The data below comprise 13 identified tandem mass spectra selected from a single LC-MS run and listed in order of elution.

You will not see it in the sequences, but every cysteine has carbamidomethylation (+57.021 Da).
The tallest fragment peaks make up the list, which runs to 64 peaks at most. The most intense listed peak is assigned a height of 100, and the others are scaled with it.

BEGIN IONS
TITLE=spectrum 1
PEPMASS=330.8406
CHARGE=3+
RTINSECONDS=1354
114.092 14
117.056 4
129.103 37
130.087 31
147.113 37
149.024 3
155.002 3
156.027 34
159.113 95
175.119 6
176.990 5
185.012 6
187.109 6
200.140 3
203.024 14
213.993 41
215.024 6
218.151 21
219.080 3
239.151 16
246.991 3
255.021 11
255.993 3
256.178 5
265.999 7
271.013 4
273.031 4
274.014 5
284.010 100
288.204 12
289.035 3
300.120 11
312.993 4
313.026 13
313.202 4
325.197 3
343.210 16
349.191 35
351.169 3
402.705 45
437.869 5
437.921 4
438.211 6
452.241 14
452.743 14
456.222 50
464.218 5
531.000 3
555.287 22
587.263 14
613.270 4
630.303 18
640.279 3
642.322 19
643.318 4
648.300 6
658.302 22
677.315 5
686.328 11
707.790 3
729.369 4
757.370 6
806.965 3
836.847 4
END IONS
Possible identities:
  SVRPSDMAK [firm]
Precursor mass error: +3.6 ppm
Protein match: Tyrosine aminotransferase (TAT, P17735)
Position in protein: 42-50
Observed mass: 989.500 Da
Residues whose order the peaks leave open: P4-S5
What each peak is: 129.103 y1-H2O+ | 130.087 y1-NH3+ | 147.113 y1+ | 159.113 a2+ | 187.109 b2+ | 200.140 y2-H2O+ | 218.151 y2+ | 300.120 int. PSD | 325.197 b3-H2O+ | 343.210 b3+ | 349.191 y3+ | 402.705 y7++ | 452.241 y8++ | 452.743 y8++ iso1 | 456.222 int. RPSD | 464.218 y4+ | 642.322 b6+ | 648.300 y6+

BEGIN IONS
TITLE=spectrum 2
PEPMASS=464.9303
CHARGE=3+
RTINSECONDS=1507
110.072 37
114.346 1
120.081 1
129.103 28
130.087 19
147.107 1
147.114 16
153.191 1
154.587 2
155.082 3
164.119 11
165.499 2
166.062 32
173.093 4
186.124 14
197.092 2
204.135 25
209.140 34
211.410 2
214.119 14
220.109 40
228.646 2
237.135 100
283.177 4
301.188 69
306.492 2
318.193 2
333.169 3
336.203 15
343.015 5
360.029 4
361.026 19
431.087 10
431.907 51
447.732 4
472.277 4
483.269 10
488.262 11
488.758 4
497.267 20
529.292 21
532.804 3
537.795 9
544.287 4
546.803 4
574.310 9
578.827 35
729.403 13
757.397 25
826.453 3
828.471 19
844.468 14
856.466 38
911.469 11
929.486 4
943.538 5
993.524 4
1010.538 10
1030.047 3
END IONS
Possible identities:
  VHVNVGGRSSVPGK [firm]
Precursor mass error: +4.1 ppm
Protein match: Tyrosine aminotransferase (TAT, P17735)
Position in protein: 20-33
Observed mass: 1391.769 Da
Residues whose order the peaks leave open: G6-S10
What each peak is: 110.072 imm(H) | 129.103 y1-H2O+ | 130.087 y1-NH3+ | 147.114 y1+ | 155.082 int. PG | 186.124 y2-H2O+ | 204.135 y2+ | 209.140 a2+ | 214.119 int. VN | 237.135 b2+ | 283.177 y3-H2O+ | 301.188 y3+ | 318.193 b3-H2O+ | 336.203 b3+ | 431.907 y13+++ | 472.277 y10++ | 488.262 b10-H2O++ | 488.758 b10-NH3++ | 497.267 b10++ | 529.292 y11++ | 537.795 b11-H2O++ | 546.803 b11++ | 578.827 y12++ | 826.453 y9-H2O+ | 844.468 y9+ | 943.538 y10+ | 993.524 b10+

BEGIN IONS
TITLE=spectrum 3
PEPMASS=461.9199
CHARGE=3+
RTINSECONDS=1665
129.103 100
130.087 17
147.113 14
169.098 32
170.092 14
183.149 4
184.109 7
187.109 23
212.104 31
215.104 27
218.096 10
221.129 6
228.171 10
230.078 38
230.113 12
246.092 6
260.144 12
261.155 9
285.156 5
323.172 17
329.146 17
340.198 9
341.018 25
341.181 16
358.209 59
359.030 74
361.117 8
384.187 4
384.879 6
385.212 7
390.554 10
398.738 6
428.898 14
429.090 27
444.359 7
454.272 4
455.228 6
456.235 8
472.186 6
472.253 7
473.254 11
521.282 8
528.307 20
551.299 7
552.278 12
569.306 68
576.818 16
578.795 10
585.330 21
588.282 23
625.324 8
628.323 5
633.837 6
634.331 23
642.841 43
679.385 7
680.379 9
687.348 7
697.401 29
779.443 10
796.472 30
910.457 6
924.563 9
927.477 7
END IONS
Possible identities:
  VDNMKVKPNPNK [firm]
Precursor mass error: +2.8 ppm
Protein match: Tyrosine aminotransferase (TAT, P17735)
Position in protein: 60-71
Observed mass: 1382.738 Da
Residues whose order the peaks leave open: none
What each peak is: 129.103 y1-H2O+ | 130.087 y1-NH3+ | 147.113 y1+ | 184.109 int. PN-CO | 187.109 a2+ | 212.104 int. PN | 215.104 b2+ | 218.096 int. NM-CO | 228.171 int. KV | 230.078 int. DN | 246.092 int. NM | 260.144 int. MK | 261.155 y2+ | 285.156 y5++ | 329.146 b3+ | 340.198 y3-H2O+ | 341.181 y3-NH3+ | 358.209 y3+ | 361.117 int. DNM | 390.554 y10+++ | 398.738 y7++ | 428.898 y11+++ | 454.272 y8-NH3++ | 455.228 y4-NH3+ | 472.253 y4+ | 473.254 int. NMKV | 528.307 y9++ | 552.278 y5-NH3+ | 569.306 y5+ | 576.818 y10-NH3++ | 585.330 y10++ | 588.282 b5+ | 633.837 y11-H2O++ | 634.331 y11-NH3++ | 642.841 y11++ | 680.379 y6-NH3+ | 687.348 b6+ | 697.401 y6+ | 779.443 y7-NH3+ | 796.472 y7+ | 924.563 y8+

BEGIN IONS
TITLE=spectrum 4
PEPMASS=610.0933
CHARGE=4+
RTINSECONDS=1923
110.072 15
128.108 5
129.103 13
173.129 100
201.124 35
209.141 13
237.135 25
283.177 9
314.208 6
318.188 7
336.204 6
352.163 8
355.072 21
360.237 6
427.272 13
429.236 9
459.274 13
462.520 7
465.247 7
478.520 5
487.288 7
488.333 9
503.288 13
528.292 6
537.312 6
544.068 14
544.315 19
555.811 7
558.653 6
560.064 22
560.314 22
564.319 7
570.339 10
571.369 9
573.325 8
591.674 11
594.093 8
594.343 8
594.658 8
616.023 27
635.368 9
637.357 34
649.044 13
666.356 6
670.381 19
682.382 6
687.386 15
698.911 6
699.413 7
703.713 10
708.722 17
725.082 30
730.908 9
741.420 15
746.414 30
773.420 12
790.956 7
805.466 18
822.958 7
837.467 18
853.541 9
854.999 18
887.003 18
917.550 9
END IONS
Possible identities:
  SILDVHVNVGGRSSVPGKM(+15.99)KGRK [firm]
Precursor mass error: +2.4 ppm
Protein match: Tyrosine aminotransferase (TAT, P17735)
Position in protein: 16-38
Observed mass: 2436.344 Da
Residues whose order the peaks leave open: S1-I2, N8-V9, G10-V15, P16-K18, G21-K23
What each peak is: 110.072 imm(H) | 129.103 y1-H2O+ | 173.129 a2+ | 201.124 b2+ | 209.141 int. VH-CO | 237.135 int. VH | 283.177 int. PGK | 314.208 b3+ | 318.188 y5++ | 336.204 int. VHV | 352.163 int. DVH | 360.237 y3+ | 427.272 y8-CH4SO++ | 429.236 b4+ | 459.274 y8++ | 465.247 int. LDVH | 488.333 y4+ | 558.653 y16+++ | 560.064 y21++++ | 560.314 y21++++ iso1 | 571.369 y5-CH4SO+ | 591.674 y17+++ | 594.093 precursor-CH4SO++++ | 594.343 precursor-CH4SO++++ iso1 | 635.368 y5+ | 637.357 y18+++ | 670.381 y19+++ | 698.911 y14-CH4SO++ | 699.413 y14-CH4SO++ iso1 | 708.722 y20+++ | 730.908 y14++ | 746.414 y21+++ | 805.466 y16-CH4SO++ | 837.467 y16++ | 853.541 y8-CH4SO+ | 854.999 y17-CH4SO++ | 887.003 y17++

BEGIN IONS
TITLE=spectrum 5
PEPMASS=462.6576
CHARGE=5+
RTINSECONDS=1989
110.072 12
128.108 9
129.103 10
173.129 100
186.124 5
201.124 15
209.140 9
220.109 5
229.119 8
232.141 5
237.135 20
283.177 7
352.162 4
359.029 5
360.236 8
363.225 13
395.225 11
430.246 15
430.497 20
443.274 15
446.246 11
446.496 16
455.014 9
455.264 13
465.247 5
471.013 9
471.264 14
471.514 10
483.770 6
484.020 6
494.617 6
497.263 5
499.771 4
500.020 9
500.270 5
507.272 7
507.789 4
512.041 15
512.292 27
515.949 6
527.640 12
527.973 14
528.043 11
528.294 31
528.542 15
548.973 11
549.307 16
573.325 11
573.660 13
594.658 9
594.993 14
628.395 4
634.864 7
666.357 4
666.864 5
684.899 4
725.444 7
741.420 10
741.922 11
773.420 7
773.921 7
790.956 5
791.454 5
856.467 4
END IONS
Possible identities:
  SILDVHVNVGGRSSVPGKM(+15.99)KGR [good]
Precursor mass error: +3.6 ppm
Protein match: Tyrosine aminotransferase (TAT, P17735)
Position in protein: 16-37
Observed mass: 2308.252 Da
Residues whose order the peaks leave open: L3-V5, N8-V9, G10-V15, P16-K18, G21-R22
What each peak is: 110.072 imm(H) | 173.129 a2+ | 201.124 b2+ | 232.141 y2+ | 283.177 int. PGK | 352.162 int. DVH | 360.236 y3+ | 363.225 y7-CH4SO++ | 395.225 y7++ | 443.274 y4-CH4SO+ | 465.247 int. LDVH | 507.272 y4+ | 515.949 y15+++ | 548.973 y16+++ | 549.307 y16+++ iso1 | 594.658 y17+++ | 594.993 y17+++ iso1 | 628.395 y6-CH4SO+ | 634.864 y13-CH4SO++ | 666.864 y13++ | 725.444 y7-CH4SO+ | 741.420 y21+++ | 773.420 y15++ | 773.921 y15++ iso1

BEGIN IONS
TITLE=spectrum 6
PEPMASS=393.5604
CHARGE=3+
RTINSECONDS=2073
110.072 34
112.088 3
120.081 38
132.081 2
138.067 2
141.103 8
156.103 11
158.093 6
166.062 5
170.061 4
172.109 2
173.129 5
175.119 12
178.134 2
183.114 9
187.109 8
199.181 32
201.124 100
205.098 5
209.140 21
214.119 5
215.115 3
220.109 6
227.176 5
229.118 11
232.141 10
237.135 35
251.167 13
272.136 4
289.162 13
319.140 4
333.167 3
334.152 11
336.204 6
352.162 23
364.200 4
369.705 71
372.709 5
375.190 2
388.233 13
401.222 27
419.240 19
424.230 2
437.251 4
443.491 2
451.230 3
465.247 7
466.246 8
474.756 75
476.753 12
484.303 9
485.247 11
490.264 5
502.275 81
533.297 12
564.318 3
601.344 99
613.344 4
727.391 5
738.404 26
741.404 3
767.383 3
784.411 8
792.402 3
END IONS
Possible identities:
  ILDVHVNVGGR [firm]
Precursor mass error: +2.2 ppm
Protein match: Tyrosine aminotransferase (TAT, P17735)
Position in protein: 17-27
Observed mass: 1177.659 Da
Residues whose order the peaks leave open: none
What each peak is: 110.072 imm(H) | 112.088 imm(R-NH3) | 158.093 y1-NH3+ | 175.119 y1+ | 199.181 a2+ | 201.124 int. LD-CO | 209.140 int. VH-CO | 214.119 int. VN | 215.115 y2-NH3+ | 227.176 b2+ | 229.118 int. LD | 232.141 y2+ | 237.135 int. VH | 272.136 y3-NH3+ | 289.162 y3+ | 336.204 int. VHV | 352.162 int. DVH | 369.705 y7++ | 388.233 y4+ | 419.240 y8++ | 437.251 b8-NH3++ | 451.230 int. DVHV | 465.247 int. LDVH | 476.753 y9++ | 485.247 y5-NH3+ | 502.275 y5+ | 533.297 y10++ | 601.344 y6+ | 738.404 y7+

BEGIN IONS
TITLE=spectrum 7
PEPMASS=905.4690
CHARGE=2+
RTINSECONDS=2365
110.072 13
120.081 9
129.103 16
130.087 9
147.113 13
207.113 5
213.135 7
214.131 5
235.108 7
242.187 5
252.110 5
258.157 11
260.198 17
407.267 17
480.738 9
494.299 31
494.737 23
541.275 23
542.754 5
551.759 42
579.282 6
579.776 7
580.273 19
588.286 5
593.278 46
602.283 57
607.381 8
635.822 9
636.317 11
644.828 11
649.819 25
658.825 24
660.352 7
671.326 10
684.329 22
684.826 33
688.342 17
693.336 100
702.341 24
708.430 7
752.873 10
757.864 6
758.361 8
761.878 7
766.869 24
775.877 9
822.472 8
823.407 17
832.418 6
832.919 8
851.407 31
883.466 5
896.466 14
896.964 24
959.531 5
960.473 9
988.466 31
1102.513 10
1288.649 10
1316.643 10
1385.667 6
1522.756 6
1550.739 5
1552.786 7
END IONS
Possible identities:
  RTPGEFYHNTLSFLK [firm]
Precursor mass error: +1.4 ppm
Protein match: Tyrosine aminotransferase (TAT, P17735)
Position in protein: 333-347
Observed mass: 1808.923 Da
Residues whose order the peaks leave open: R1-T2, P3-E5
What each peak is: 110.072 imm(H) | 120.081 imm(F) | 129.103 y1-H2O+ | 130.087 y1-NH3+ | 147.113 y1+ | 207.113 int. SF-CO | 235.108 int. SF | 242.187 y2-H2O+ | 252.110 int. HN | 258.157 b2+ | 260.198 y2+ | 407.267 y3+ | 494.299 y4+ | 494.737 b8++ | 541.275 b5+ | 542.754 b9-H2O++ | 551.759 b9++ | 593.278 b10-H2O++ | 602.283 b10++ | 607.381 y5+ | 649.819 b11-H2O++ | 658.825 b11++ | 660.352 a6+ | 688.342 b6+ | 693.336 b12-H2O++ | 702.341 b12++ | 708.430 y6+ | 766.869 b13-H2O++ | 775.877 b13++ | 822.472 y7+ | 823.407 b14-H2O++ | 832.418 b14++ | 832.919 b14++ iso1 | 851.407 b7+ | 896.466 precursor-H2O++ | 896.964 precursor-NH3++ | 959.531 y8+ | 960.473 a8+ | 988.466 b8+ | 1102.513 b9+ | 1288.649 a11+ | 1316.643 b11+ | 1385.667 b12-H2O+ | 1522.756 a13+ | 1550.739 b13+ | 1552.786 y13+

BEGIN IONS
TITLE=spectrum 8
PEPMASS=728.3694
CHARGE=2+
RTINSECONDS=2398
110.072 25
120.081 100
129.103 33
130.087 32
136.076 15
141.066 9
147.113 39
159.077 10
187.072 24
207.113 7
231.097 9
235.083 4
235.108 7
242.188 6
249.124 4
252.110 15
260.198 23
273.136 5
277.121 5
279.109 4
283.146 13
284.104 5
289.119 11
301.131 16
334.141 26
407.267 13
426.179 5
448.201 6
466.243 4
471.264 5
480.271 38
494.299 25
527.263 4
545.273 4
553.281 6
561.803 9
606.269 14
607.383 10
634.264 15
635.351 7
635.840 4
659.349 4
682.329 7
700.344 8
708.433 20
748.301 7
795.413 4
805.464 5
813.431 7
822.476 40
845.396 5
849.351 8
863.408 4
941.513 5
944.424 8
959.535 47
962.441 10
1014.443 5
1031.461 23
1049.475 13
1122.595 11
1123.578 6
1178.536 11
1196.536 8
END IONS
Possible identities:
  GEFYHNTLSFLK [firm]
Precursor mass error: +3.3 ppm
Protein match: Tyrosine aminotransferase (TAT, P17735)
Position in protein: 336-347
Observed mass: 1454.724 Da
Residues whose order the peaks leave open: G1-E2
What each peak is: 110.072 imm(H) | 120.081 imm(F) | 129.103 y1-H2O+ | 130.087 y1-NH3+ | 136.076 imm(Y) | 147.113 y1+ | 159.077 a2+ | 187.072 b2+ | 207.113 int. SF-CO | 235.108 int. SF | 242.188 y2-H2O+ | 249.124 int. EF-CO | 252.110 int. HN | 260.198 y2+ | 273.136 int. YH-CO | 277.121 int. EF | 301.131 int. YH | 334.141 b3+ | 407.267 y3+ | 448.201 int. FYH | 466.243 int. HNTL | 471.264 y8-H2O++ | 480.271 y8++ | 494.299 y4+ | 561.803 y9++ | 606.269 a5+ | 607.383 y5+ | 634.264 b5+ | 708.433 y6+ | 748.301 b6+ | 822.476 y7+ | 849.351 b7+ | 944.424 b8-H2O+ | 959.535 y8+ | 962.441 b8+ | 1031.461 b9-H2O+ | 1049.475 b9+ | 1122.595 y9+ | 1178.536 b10-H2O+ | 1196.536 b10+

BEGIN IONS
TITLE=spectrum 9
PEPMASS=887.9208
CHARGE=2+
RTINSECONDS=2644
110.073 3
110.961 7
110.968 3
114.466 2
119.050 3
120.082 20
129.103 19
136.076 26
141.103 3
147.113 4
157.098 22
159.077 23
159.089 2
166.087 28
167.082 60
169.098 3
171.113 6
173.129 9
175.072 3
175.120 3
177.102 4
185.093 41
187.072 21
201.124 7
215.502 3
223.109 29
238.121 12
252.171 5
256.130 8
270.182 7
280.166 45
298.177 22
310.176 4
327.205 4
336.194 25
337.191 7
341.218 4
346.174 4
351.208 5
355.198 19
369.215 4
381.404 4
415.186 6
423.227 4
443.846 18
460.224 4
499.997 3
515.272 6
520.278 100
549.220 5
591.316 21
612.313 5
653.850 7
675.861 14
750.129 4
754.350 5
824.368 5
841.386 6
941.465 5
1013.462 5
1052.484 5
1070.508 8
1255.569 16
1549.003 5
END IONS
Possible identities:
  DALDSGKYNGYAPSIGF [firm]
Precursor mass error: +3.4 ppm
Protein match: Tyrosine aminotransferase (TAT, P17735)
Position in protein: 99-115
Observed mass: 1773.827 Da
Residues whose order the peaks leave open: D1-A2, L3-D4, S5-Y11
What each peak is: 120.082 imm(F) | 136.076 imm(Y) | 141.103 int. AP-CO | 157.098 int. PS-CO | 159.077 a2+ | 166.087 y1+ | 167.082 int. PS-H2O | 169.098 int. AP | 171.113 int. IG | 173.129 int. SI-CO | 185.093 int. PS | 187.072 b2+ | 201.124 int. SI | 223.109 y2+ | 238.121 int. APS-H2O | 256.130 int. APS | 280.166 int. PSI-H2O | 298.177 int. PSI | 336.194 y3+ | 355.198 int. PSIG | 369.215 int. APSI | 415.186 b4+ | 423.227 y4+ | 520.278 y5+ | 591.316 y6+ | 1070.508 y10-H2O+ | 1255.569 b12+

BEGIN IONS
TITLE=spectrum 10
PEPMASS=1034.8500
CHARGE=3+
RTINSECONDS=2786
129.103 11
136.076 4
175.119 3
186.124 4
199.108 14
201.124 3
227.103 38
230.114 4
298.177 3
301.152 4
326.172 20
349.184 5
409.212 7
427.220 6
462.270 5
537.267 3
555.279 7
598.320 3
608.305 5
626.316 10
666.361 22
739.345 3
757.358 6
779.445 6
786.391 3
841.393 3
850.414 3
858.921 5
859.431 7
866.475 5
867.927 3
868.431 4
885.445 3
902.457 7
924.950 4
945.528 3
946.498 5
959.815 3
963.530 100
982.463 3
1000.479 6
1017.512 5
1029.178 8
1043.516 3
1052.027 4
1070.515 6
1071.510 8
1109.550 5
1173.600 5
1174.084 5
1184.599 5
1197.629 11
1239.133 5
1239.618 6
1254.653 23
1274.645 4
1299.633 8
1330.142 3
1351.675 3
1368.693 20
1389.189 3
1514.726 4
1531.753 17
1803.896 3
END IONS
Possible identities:
  PEVTQAMKDALDSGKYNGYAPSIGFLSSR [firm]
Precursor mass error: +5.0 ppm
Protein match: Tyrosine aminotransferase (TAT, P17735)
Position in protein: 91-119
Observed mass: 3101.528 Da
Residues whose order the peaks leave open: P1-E2, S13-K15, Y19-A20, G24-F25
What each peak is: 136.076 imm(Y) | 175.119 y1+ | 186.124 int. GK | 199.108 a2+ | 201.124 int. VT | 227.103 b2+ | 230.114 int. TQ | 298.177 a3+ | 301.152 int. TQA | 326.172 b3+ | 349.184 y3+ | 409.212 b4-H2O+ | 427.220 b4+ | 462.270 y4+ | 537.267 b5-H2O+ | 555.279 b5+ | 598.320 a6+ | 608.305 b6-H2O+ | 626.316 b6+ | 666.361 y6+ | 739.345 b7-H2O+ | 757.358 b7+ | 779.445 y7+ | 786.391 b15++ | 858.921 b16-H2O++ | 866.475 y8+ | 867.927 b16++ | 868.431 b8-NH3+ | 885.445 b8+ | 902.457 y17++ | 924.950 b17++ | 945.528 y9-H2O+ | 946.498 y9-NH3+ | 963.530 y9+ | 982.463 b9-H2O+ | 1000.479 b9+ | 1029.178 precursor-NH3+++ | 1043.516 y20-NH3++ | 1052.027 y20++ | 1070.515 b20++ | 1071.510 b10+ | 1109.550 y21++ | 1173.600 y22++ | 1184.599 b11+ | 1197.629 y11+ | 1254.653 y12+ | 1274.645 y24++ | 1299.633 b12+ | 1330.142 y25-NH3++ | 1351.675 y13-NH3+ | 1368.693 y13+ | 1389.189 y26++ | 1514.726 y14-NH3+ | 1531.753 y14+ | 1803.896 y17+

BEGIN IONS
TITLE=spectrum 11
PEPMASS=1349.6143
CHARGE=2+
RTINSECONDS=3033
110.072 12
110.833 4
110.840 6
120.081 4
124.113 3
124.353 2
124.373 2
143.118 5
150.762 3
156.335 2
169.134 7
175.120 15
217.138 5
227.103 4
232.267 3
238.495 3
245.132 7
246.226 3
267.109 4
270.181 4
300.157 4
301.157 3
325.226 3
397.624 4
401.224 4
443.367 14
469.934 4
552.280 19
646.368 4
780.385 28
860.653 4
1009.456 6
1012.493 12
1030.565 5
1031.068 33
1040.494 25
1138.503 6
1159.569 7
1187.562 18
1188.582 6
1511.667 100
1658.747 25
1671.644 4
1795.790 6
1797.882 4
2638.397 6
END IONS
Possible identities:
  LMVGIEMEHFPEFENDVEFTER [good]
Precursor mass error: +1.8 ppm
Protein match: Tyrosine aminotransferase (TAT, P17735)
Position in protein: 374-395
Observed mass: 2697.214 Da
Residues whose order the peaks leave open: L1-M2, V3-G4, I5-E8, P11-F13, N15-D16, V17-E18, F19-E21
What each peak is: 110.072 imm(H) | 120.081 imm(F) | 175.120 y1+ | 217.138 a2+ | 227.103 int. PE | 245.132 b2+ | 267.109 int. EH | 270.181 int. VGI | 300.157 int. GIE | 401.224 b4+ | 552.280 y4+ | 780.385 y6+ | 1009.456 y8+ | 1012.493 a9+ | 1040.494 b9+ | 1138.503 y9+ | 1159.569 a10+ | 1187.562 b10+ | 1511.667 y12+ | 1658.747 y13+ | 1795.790 y14+

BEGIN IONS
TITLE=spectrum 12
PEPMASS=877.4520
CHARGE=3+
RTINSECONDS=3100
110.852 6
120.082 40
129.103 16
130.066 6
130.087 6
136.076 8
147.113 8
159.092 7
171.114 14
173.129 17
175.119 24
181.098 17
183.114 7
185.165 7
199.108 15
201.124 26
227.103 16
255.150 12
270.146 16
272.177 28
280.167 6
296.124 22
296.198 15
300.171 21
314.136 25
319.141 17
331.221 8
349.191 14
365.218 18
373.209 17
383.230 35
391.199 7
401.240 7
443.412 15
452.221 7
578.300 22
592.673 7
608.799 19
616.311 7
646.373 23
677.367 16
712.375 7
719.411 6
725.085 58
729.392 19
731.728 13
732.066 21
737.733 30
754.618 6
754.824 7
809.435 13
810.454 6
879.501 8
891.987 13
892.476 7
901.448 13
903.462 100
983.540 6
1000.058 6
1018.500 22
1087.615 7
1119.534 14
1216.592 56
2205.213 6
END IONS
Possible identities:
  ISLSIGDPTVFGNLPTDPEVTQAMK [good]
Precursor mass error: +1.2 ppm
Protein match: Tyrosine aminotransferase (TAT, P17735)
Position in protein: 74-98
Observed mass: 2629.334 Da
Residues whose order the peaks leave open: I1-S2, L3-S4, I5-V10, F11-L14, P18-E19, T21-Q22, A23-M24
What each peak is: 120.082 imm(F) | 129.103 y1-H2O+ | 130.087 y1-NH3+ | 147.113 y1+ | 171.114 int. IG | 173.129 a2+ | 181.098 int. PT-H2O | 183.114 b2-H2O+ | 199.108 int. PT | 201.124 b2+ | 227.103 int. PE | 296.124 int. DPT-H2O | 296.198 b3-H2O+ | 314.136 int. DPT | 319.141 int. FGN | 349.191 y3+ | 383.230 b4-H2O+ | 401.240 b4+ | 578.300 y5+ | 608.799 y11++ | 616.311 int. PTVFGN | 677.367 y6+ | 903.462 y8+ | 983.540 b10+ | 1018.500 y9+ | 1119.534 y10+ | 1216.592 y11+

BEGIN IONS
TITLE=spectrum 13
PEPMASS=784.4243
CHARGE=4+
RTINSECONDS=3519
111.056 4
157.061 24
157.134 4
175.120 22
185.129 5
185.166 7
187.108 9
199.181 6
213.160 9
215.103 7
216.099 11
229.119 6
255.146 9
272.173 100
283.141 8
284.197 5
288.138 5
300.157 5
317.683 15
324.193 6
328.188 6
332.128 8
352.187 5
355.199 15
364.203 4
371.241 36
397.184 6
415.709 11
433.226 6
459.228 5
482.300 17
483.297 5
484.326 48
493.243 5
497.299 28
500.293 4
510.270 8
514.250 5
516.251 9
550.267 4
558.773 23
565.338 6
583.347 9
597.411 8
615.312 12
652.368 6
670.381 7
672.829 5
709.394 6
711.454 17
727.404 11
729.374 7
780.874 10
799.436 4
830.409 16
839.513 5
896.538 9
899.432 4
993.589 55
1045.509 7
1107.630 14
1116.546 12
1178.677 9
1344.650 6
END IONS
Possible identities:
  (+42.01)-VILTSGCSQAIDLCLAVLANPGQNILVPR [good]
Precursor mass error: +1.7 ppm
Protein match: Tyrosine aminotransferase (TAT, P17735)
Position in protein: 138-166
Observed mass: 3133.668 Da
Residues whose order the peaks leave open: V1-L18
What each peak is: 157.134 int. AI-CO | 175.120 y1+ | 185.129 int. AI | 185.166 int. VL-CO | 213.160 int. VL | 216.099 int. SQ | 229.119 int. ID | 255.146 y2-NH3+ | 272.173 y2+ | 283.141 int. ANP | 284.197 int. LAV | 300.157 int. AID | 371.241 y3+ | 397.184 int. NPGQ | 484.326 y4+ | 497.299 y9++ | 510.270 int. PGQNI | 597.411 y5+ | 711.454 y6+ | 839.513 y7+ | 896.538 y8+ | 993.589 y9+ | 1107.630 y10+ | 1178.677 y11+

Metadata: Origin (species): Homo sapiens. Dissociation method: HCD.